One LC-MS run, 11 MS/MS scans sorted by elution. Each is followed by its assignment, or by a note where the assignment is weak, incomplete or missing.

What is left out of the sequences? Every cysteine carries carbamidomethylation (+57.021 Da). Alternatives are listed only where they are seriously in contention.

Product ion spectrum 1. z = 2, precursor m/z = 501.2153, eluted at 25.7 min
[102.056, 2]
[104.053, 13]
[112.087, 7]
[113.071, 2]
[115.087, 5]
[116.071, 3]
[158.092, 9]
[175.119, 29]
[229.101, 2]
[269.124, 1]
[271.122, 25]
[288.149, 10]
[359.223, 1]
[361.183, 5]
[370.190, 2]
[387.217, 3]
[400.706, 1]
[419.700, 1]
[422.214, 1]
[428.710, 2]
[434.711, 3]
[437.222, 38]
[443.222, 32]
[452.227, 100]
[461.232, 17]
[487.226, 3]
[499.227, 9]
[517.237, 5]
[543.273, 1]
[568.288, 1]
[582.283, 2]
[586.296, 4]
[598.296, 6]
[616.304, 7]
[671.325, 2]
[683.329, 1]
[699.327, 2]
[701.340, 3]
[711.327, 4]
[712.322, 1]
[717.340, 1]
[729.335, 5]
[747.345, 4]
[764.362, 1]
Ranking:
  MRVSS(+79.97)GER | more likely than not
  MRVS(+79.97)SGER | less likely
Interpreted peaks (first sequence): E immonium at 102.056, M immonium at 104.053, R-NH3 immonium at 112.087, y1-NH3 at 158.092, y1 at 175.119, b2-NH3 at 271.122, b2 at 288.149, a3 at 359.223, y3 at 361.183, b3-NH3 at 370.190, b3 at 387.217, parent-H3PO4^2 at 452.227, y5-H3PO4 at 517.237, b5-H3PO4 at 543.273, y6-H3PO4 at 616.304, b7-H3PO4 at 729.335

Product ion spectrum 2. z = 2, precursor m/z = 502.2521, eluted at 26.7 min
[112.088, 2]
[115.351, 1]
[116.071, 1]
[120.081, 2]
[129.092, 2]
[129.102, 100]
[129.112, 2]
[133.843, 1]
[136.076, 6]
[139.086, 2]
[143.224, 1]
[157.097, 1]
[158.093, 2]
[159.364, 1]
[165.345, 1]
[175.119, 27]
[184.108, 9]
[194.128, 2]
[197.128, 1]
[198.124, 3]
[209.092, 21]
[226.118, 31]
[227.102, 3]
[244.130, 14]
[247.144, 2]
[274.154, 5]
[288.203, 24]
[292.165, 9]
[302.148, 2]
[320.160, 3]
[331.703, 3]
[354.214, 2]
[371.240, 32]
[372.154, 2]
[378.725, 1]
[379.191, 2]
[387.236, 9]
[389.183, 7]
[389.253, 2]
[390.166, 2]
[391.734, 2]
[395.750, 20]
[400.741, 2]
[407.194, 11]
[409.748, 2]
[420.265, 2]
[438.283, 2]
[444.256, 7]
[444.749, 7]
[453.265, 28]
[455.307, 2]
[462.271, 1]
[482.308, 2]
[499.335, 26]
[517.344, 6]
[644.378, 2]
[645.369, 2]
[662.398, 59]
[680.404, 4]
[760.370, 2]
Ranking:
  DKYKT(+79.97)LR | almost certain
Modified residues: phosphorylation on T5 | Molecular formula: C41H71N12O15P | Matched intensity: 58% | Bond coverage: 4 of 6 | Order taken from the database: D1-K2, K4-T5
Interpreted peaks: R-NH3 immonium at 112.088, R immonium at 129.112, Y immonium at 136.076, y1-NH3 at 158.093, y1 at 175.119, b2-H2O at 226.118, b2-NH3 at 227.102, b2 at 244.130, y2 at 288.203, KY internal at 292.165, y5-H3PO4^2 at 331.703, y3-H3PO4 at 371.240, b3-H2O at 389.183, b3-NH3 at 390.166, y6-H3PO4^2 at 395.750, b3 at 407.194, parent-H3PO4^2 at 453.265, y4-H3PO4 at 499.335, y5-H3PO4 at 662.398, y5 at 760.370

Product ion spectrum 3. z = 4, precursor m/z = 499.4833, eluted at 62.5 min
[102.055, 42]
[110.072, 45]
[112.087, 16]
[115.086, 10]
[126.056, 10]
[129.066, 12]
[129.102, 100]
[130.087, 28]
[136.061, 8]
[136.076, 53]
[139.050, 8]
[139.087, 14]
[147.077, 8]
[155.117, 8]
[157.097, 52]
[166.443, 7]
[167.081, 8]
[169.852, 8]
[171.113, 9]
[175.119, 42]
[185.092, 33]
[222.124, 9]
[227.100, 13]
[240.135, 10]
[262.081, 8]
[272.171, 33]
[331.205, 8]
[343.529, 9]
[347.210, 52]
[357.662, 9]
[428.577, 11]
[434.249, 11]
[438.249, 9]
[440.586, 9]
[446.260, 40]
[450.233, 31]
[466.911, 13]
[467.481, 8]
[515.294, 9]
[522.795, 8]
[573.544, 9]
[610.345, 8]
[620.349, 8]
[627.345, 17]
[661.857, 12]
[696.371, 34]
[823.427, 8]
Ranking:
  SPSSESS(+79.97)PQHPTPPARPR | more likely than not
  S(+79.97)PSSESSPQHPTPPARPR | less likely
  SPSS(+79.97)ESSPQHPTPPARPR | less likely
  SPS(+79.97)SESSPQHPTPPARPR | less likely
Interpreted peaks (first sequence): E immonium at 102.055, H immonium at 110.072, R-NH3 immonium at 112.087, a2 at 157.097, b2-H2O at 167.081, y1 at 175.119, b2 at 185.092, y2 at 272.171, y9^3 at 343.529, y6^2 at 347.210, y8^2 at 446.260, PTPPAR internal at 620.349, y11^2 at 627.345, y12-H3PO4^2 at 661.857

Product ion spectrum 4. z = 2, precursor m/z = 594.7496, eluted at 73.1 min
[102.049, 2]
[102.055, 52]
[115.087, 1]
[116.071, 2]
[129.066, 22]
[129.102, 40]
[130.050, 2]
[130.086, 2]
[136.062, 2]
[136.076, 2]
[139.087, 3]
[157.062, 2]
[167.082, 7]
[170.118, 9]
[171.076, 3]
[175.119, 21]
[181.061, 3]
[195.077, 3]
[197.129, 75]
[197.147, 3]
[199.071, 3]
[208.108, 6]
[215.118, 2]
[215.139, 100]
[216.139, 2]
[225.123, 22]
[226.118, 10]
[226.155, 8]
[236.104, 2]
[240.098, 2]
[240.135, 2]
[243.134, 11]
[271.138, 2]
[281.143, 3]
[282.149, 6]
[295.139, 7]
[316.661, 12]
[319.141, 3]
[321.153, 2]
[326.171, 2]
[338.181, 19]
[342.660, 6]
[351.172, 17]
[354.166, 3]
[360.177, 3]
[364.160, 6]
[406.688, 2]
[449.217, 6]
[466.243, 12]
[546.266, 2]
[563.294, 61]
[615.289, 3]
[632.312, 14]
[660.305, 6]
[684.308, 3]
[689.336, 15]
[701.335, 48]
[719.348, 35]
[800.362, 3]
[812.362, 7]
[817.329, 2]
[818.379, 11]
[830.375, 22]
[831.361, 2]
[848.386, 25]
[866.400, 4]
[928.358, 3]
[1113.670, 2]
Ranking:
  EIESS(+79.97)PQYR | almost certain
Modified residues: phosphorylation on S5 | Molecular formula: C47H74N13O21P | Matched intensity: 53% | Bond coverage: 6 of 8 | Order taken from the database: E1-I2, S4-S5
Interpreted peaks: a1 at 102.055, Y immonium at 136.076, y1 at 175.119, a2 at 215.139, b2-H2O at 225.123, PQ internal at 226.118, b2 at 243.134, y4^2 at 282.149, y5-H3PO4^2 at 316.661, y2-NH3 at 321.153, y2 at 338.181, b3-H2O at 354.166, y6-H3PO4^2 at 360.177, y3-NH3 at 449.217, y3 at 466.243, y4-NH3 at 546.266, y4 at 563.294, y5-H3PO4 at 632.312, y6-H3PO4 at 719.348, y6 at 817.329, y7-H3PO4 at 848.386, y7-H2O at 928.358

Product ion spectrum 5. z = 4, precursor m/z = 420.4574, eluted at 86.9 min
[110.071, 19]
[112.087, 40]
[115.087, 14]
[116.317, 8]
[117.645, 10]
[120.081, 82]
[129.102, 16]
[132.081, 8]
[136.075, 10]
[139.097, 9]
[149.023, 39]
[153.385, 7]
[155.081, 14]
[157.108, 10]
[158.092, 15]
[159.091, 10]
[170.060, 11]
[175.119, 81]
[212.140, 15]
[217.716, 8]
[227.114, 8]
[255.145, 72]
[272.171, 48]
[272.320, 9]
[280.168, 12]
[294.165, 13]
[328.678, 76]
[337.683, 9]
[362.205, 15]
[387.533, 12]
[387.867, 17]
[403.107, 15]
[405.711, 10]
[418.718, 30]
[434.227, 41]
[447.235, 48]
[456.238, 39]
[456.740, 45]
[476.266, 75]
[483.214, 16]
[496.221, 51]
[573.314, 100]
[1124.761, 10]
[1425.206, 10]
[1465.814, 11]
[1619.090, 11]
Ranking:
  RHRHS(+79.97)PTGPPGFPR | highly likely
Modified residues: phosphorylation on S5 | Molecular formula: C70H108N27O20P | Matched intensity: 64% | Bond coverage: 5 of 13 | Order taken from the database: R1-H2, R3-P9, G11-F12
Interpreted peaks: H immonium at 110.071, R-NH3 immonium at 112.087, F immonium at 120.081, GP internal at 155.081, y1-H2O at 157.108, y1-NH3 at 158.092, y1 at 175.119, y2-NH3 at 255.145, y2 at 272.171, b2 at 294.165, b5-H3PO4^2 at 328.678, y8-H2O^2 at 405.711, b8-H3PO4^2 at 456.238, b8-H3PO4^2 isotope at 456.740, y4 at 476.266, b8-H2O^2 at 496.221, y5 at 573.314

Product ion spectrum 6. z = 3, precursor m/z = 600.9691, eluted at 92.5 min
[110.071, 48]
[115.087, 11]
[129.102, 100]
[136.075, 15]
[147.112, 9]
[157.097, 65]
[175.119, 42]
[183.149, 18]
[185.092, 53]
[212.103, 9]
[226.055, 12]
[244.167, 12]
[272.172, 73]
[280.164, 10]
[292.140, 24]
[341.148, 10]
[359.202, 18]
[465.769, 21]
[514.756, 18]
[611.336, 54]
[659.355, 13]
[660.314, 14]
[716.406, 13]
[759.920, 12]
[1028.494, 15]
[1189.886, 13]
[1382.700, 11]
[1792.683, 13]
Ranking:
  SPSPLPGHPPAPARS(+79.97)PR | highly likely
Modified residues: phosphorylation on S15 | Molecular formula: C76H122N25O24P | Matched intensity: 60% | Bond coverage: 4 of 16 | Order taken from the database: S1-P2, S3-H8, P9-S15
Interpreted peaks: H immonium at 110.071, a2 at 157.097, y1 at 175.119, b2 at 185.092, y2 at 272.172, PGH internal at 292.140, y9-H3PO4^2 at 465.769, y9^2 at 514.756, y12-H3PO4^2 at 611.336, y14-H3PO4^2 at 716.406, y15-H3PO4^2 at 759.920, y9 at 1028.494

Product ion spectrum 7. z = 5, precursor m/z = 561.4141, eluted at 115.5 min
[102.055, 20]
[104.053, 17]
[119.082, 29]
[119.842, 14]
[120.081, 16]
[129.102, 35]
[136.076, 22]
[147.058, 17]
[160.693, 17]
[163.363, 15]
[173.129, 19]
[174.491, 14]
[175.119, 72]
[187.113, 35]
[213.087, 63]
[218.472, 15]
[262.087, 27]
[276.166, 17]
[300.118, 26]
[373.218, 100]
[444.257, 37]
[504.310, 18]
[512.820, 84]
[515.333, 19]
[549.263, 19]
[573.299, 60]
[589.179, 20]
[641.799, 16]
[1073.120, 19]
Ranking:
  TCEERPAEDGS(+79.97)DEEDPDSMEAPTR | about even
  TCEERPAEDGSDEEDPDS(+79.97)MEAPTR | less likely
  T(+79.97)CEERPAEDGSDEEDPDSMEAPTR | less likely
Interpreted peaks (first sequence): E immonium at 102.055, M immonium at 104.053, y1 at 175.119, y3^2 at 187.113, DP internal at 213.087, b2 at 262.087, y2 at 276.166, PDS internal at 300.118, y3 at 373.218, y4 at 444.257, y5 at 573.299

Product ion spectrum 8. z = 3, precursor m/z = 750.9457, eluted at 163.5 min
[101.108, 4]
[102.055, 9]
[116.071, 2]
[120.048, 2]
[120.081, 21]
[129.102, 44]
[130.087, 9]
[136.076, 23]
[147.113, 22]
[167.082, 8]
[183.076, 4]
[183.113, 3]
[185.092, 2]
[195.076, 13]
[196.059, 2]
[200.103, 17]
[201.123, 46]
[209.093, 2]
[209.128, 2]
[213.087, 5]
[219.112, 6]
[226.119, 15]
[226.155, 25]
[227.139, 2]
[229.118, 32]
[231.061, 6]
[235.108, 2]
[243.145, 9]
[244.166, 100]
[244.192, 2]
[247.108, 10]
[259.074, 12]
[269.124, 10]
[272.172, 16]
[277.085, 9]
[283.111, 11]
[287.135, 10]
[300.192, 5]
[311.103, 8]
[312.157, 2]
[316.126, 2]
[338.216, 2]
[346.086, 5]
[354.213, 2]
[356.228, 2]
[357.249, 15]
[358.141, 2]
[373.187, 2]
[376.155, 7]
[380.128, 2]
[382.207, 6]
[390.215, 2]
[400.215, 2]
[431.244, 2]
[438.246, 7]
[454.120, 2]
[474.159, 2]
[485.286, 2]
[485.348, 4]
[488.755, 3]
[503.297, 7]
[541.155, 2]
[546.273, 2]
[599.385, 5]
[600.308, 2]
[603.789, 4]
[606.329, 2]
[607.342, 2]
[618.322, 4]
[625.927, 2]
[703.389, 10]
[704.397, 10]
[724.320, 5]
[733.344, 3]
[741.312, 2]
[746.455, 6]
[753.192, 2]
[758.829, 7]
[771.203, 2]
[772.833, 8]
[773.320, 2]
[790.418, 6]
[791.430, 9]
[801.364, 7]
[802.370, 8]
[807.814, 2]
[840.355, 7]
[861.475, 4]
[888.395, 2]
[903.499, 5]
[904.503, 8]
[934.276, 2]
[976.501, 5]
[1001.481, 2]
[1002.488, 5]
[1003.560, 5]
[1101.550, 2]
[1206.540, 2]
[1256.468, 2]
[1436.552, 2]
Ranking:
  VEM(+15.99)YS(+79.97)GS(+79.97)DDDDDFNKLPK | highly likely
  VEM(+15.99)Y(+79.97)SGS(+79.97)DDDDDFNKLPK | less likely
Modified residues: oxidation on M3, phosphorylation on S5 and phosphorylation on S7 | Molecular formula: C88H133N21O42P2S | Matched intensity: 63% | Bond coverage: 13 of 17 | Order taken from the database: V1-E2, Y4-S5, G6-D8
Interpreted peaks (first sequence): K immonium at 101.108, E immonium at 102.055, F immonium at 120.081, y1-H2O at 129.102, y1-NH3 at 130.087, Y immonium at 136.076, y1 at 147.113, a2 at 201.123, y2-H2O at 226.155, y2-NH3 at 227.139, b2 at 229.118, DD internal at 231.061, NK internal at 243.145, y2 at 244.166, EM(+15.99)-H2O internal at 259.074, EM(+15.99) internal at 277.085, M(+15.99)Y-CO internal at 283.111, y5^2 at 300.192, M(+15.99)Y internal at 311.103, b3-CH4SO at 312.157, DDD internal at 346.086, NKL internal at 356.228, y3 at 357.249, b3-H2O at 358.141, b3 at 376.155, FNK internal at 390.215, y7^2 at 431.244, y4 at 485.348, y8^2 at 488.755, FNKL internal at 503.297, y9^2 at 546.273, y5 at 599.385, y10^2 at 603.789, y13-H3PO4^2 at 724.320, y6 at 746.455, y13^2 at 773.320, y14-H3PO4^2 at 807.814, y7 at 861.475, y8 at 976.501, y10 at 1206.540

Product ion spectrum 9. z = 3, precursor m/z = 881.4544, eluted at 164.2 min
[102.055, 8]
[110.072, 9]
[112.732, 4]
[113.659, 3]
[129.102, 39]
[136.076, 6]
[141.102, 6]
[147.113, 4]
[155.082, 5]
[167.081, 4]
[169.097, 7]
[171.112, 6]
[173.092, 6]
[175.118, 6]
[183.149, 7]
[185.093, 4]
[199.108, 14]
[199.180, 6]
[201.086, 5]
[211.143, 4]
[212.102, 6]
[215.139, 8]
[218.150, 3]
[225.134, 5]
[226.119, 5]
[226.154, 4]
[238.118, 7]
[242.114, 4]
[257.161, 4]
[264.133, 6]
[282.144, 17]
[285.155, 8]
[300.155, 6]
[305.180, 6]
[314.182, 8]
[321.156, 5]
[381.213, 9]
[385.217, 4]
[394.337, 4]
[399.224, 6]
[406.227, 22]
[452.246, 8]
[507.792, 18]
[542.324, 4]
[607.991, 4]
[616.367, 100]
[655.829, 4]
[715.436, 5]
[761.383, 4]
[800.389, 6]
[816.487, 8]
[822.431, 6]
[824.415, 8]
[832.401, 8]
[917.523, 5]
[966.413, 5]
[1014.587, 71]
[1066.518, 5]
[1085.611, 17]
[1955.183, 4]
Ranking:
  GKGAPPAGTSPS(+79.97)PGTTLAPTTVPITSAK | about even
  GKGAPPAGTS(+79.97)PSPGTTLAPTTVPITSAK | less likely
  GKGAPPAGTSPSPGTT(+79.97)LAPTTVPITSAK | less likely
  GKGAPPAGTSPSPGT(+79.97)TLAPTTVPITSAK | less likely
Interpreted peaks (first sequence): y1-H2O at 129.102, y1 at 147.113, PG internal at 155.082, SP-H2O internal at 167.081, b2-NH3 at 169.097, PT-CO internal at 171.112, PI-CO internal at 183.149, SP internal at 185.093, PT internal at 199.108, PI internal at 211.143, TL internal at 215.139, y2 at 218.150, b3-H2O at 225.134, b3-NH3 at 226.119, KGA internal at 257.161, PTT-H2O internal at 282.144, PTT internal at 300.155, y3 at 305.180, b4 at 314.182, PTTV internal at 399.224, y4 at 406.227, b11-H2O^2 at 452.246, y10^2 at 507.792, y6 at 616.367, y7 at 715.436, y8 at 816.487, b10 at 824.415, y9 at 917.523, y10 at 1014.587, y11 at 1085.611

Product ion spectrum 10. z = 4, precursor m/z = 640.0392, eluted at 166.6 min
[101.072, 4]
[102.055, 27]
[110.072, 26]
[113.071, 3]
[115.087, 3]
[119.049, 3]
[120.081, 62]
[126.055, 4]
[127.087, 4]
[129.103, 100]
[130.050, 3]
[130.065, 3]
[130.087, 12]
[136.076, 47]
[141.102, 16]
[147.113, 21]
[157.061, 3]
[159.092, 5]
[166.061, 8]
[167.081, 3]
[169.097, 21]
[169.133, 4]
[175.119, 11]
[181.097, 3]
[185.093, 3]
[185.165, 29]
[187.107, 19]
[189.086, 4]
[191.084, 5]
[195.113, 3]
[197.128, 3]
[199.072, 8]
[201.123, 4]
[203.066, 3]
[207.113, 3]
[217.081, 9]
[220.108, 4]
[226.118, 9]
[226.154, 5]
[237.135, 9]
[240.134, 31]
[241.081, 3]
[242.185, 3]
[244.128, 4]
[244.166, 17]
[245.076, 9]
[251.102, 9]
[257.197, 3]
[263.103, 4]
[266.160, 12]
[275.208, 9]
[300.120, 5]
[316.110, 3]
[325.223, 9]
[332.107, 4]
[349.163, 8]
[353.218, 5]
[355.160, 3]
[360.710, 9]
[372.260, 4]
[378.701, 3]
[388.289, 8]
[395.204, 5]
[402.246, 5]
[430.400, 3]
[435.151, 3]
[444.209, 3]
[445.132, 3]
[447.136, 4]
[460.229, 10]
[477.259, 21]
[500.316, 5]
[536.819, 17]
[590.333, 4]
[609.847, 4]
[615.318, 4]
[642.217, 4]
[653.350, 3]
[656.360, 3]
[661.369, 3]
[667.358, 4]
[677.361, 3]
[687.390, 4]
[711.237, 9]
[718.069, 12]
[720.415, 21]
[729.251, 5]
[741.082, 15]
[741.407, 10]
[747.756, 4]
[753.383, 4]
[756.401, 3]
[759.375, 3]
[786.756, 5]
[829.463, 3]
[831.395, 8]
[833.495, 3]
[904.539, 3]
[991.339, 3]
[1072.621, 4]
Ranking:
  VPSY(+79.97)DSFDSEDYPAALPNHKPK | more likely than not
  VPS(+79.97)YDSFDSEDYPAALPNHKPK | less likely
Interpreted peaks (first sequence): E immonium at 102.055, H immonium at 110.072, F immonium at 120.081, y1-H2O at 129.103, y1-NH3 at 130.087, Y immonium at 136.076, y1 at 147.113, a2 at 169.133, b2 at 197.128, y2-H2O at 226.154, PAA internal at 240.134, y2 at 244.166, DSE internal at 332.107, PNH internal at 349.163, PAAL internal at 353.218, y6^2 at 360.710, y3 at 372.260, DSED internal at 447.136, PNHK internal at 477.259, y10^2 at 536.819, b5 at 642.217, y12-NH3^2 at 667.358, b6-H2O at 711.237, y6 at 720.415, b6 at 729.251, y7 at 833.495, y8 at 904.539, b8 at 991.339, y10 at 1072.621

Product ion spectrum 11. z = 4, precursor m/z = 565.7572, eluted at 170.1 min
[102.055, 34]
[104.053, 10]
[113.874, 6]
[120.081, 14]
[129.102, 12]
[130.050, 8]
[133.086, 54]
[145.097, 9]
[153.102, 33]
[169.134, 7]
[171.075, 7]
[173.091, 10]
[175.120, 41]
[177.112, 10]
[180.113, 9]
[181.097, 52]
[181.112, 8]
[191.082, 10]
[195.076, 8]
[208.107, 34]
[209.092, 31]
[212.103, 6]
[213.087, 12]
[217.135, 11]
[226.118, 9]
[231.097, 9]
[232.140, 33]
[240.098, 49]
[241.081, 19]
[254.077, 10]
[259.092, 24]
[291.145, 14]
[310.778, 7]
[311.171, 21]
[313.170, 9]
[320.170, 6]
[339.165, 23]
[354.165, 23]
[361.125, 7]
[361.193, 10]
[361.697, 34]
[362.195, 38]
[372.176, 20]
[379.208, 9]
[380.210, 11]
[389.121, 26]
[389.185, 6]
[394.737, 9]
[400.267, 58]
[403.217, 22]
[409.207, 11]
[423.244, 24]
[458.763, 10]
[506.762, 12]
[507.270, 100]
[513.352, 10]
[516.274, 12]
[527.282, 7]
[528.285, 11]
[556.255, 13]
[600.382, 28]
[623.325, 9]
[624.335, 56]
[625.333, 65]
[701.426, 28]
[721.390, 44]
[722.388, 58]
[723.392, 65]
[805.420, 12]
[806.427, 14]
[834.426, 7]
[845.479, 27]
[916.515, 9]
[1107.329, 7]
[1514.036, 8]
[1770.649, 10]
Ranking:
  EELMSS(+79.97)DLEETAGSTSIPKR | about even
  EELMS(+79.97)SDLEETAGSTSIPKR | about even
  EELMSSDLEET(+79.97)AGSTSIPKR | less likely
Interpreted peaks (first sequence): a1 at 102.055, M immonium at 104.053, y1 at 175.120, a2 at 231.097, b2-H2O at 241.081, b2 at 259.092, b3-H2O at 354.165, b3 at 372.176, y7^2 at 394.737, y3 at 400.267, y8^2 at 423.244, y9^2 at 458.763, y4 at 513.352, y5 at 600.382, y6 at 701.426, y8 at 845.479, y9 at 916.515

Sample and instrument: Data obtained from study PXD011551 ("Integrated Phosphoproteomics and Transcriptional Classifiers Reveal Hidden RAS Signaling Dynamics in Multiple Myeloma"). Species sampled: Homo sapiens. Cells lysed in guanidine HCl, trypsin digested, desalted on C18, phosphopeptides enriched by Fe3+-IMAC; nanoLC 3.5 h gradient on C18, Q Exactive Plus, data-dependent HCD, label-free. Conditions of this sample: health: multiple myeloma; strain: MM.1S; extract: phosphopeptide enrichment (Fe3+-IMAC). Cleaved with trypsin. Instrument: Q Exactive Plus (fragmentation by HCD).